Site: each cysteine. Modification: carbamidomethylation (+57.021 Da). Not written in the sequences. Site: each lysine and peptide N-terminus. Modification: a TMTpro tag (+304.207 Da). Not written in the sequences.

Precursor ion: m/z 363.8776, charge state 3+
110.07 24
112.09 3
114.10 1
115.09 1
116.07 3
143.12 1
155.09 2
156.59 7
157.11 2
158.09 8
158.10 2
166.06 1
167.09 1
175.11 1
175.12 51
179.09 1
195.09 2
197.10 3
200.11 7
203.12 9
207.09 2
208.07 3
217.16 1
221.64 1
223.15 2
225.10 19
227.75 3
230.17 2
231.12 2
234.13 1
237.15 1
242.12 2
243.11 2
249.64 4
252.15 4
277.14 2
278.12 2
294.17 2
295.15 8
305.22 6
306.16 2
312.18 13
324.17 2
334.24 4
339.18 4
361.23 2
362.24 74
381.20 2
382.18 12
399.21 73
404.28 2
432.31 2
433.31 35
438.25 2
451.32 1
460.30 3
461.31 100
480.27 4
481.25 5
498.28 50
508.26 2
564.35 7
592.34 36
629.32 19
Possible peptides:
1. GVMVSHR, high
Modified residues: only the fixed ones
Chemical formula: C40[13C]7H81N13[15N]2O12S
Backbone bonds with an ion: 6 of 6
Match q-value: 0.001
Termini: one end was not made by the enzyme
Stretches of unproven order: none
Marked peaks: 175.12 -> y_1 +R; 312.18 -> y_2 +H; 156.59 -> y_2(2+); 399.21 -> y_3 +S; 200.11 -> y_3(2+); 498.28 -> y_4 +V; 249.64 -> y_4(2+); 629.32 -> y_5 +M; 362.24 -> b_1 +G; 461.31 -> b_2 +V; 592.34 -> b_3 +M; 157.11 -> y_1-18; 158.09 -> y_1-17; 294.17 -> y_2-18; 295.15 -> y_2-17; 381.20 -> y_3-18; 382.18 -> y_3-17; 480.27 -> y_4-18; 481.25 -> y_4-17; 306.16 -> y_5-18(2+); 334.24 -> a_1; 433.31 -> a_2; 564.35 -> a_3; 197.10 -> int(SH-28); 203.12 -> int(VM-28); 207.09 -> int(SH-18); 225.10 -> int(SH); 231.12 -> int(VM); 324.17 -> int(VSH); 110.07 -> immonium H; 112.09 -> immonium R-17; 305.22 -> tag ion

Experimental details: The specimen is from Homo sapiens. Sample conditions: material: cells. Enzymatic digestion was performed using trypsin. Precursor fragmentation: HCD.